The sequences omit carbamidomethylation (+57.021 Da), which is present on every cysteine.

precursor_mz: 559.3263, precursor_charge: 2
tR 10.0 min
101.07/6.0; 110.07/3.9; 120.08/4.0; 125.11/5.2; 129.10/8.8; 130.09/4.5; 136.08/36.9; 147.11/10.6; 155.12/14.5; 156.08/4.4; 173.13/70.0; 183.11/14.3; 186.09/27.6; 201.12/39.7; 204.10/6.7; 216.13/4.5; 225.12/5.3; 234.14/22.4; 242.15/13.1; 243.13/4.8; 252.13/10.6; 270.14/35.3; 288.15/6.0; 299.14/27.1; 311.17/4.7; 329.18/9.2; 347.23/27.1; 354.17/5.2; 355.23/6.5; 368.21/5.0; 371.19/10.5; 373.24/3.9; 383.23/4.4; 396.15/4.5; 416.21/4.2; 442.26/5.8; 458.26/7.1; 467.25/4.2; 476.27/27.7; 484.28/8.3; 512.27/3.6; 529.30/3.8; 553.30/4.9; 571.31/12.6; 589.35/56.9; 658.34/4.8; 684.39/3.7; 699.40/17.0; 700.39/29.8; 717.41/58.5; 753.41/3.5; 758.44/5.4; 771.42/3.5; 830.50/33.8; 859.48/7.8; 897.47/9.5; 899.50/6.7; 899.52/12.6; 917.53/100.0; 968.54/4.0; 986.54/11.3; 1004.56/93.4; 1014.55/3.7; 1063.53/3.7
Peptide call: LSSLQLELSK (99%)
Elemental formula: C49H88N12O17
Calculated mass: 1116.6390 Da
Error: -0.9 ppm
Explained intensity: 77%
Stretches of unproven order: none
Annotated peaks:
  101.07 immonium Q
  129.10 y1-H2O+
  130.09 y1-NH3+
  147.11 y1+
  173.13 a2+
  183.11 b2-H2O+
  201.12 b2+
  216.13 y2-H2O+
  225.12 internal-LE-H2O
  234.14 y2+
  242.15 internal-LQ
  243.13 internal-LE
  270.14 b3-H2O+
  288.15 b3+
  311.17 internal-SLQ-H2O
  329.18 internal-SLQ
  347.23 y3+
  355.23 internal-LQL
  371.19 internal-QLE
  383.23 b4-H2O+
  416.21 internal-SSLQ
  442.26 internal-SLQL
  458.26 y4-H2O+
  476.27 y4+
  484.28 internal-LQLE
  512.27 b5-NH3+
  529.30 b5+
  589.35 y5+
  699.40 y6-H2O+
  700.39 y6-NH3+
  717.41 y6+
  753.41 b7-H2O+
  771.42 b7+
  830.50 y7+
  899.52 y8-H2O+
  917.53 y8+
  986.54 y9-H2O+
  1004.56 y9+

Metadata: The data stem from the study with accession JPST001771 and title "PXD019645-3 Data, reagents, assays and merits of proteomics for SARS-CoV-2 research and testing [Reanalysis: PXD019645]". The sample: material: cells. Proteins were digested with trypsin. Recorded on Orbitrap Fusion Lumos.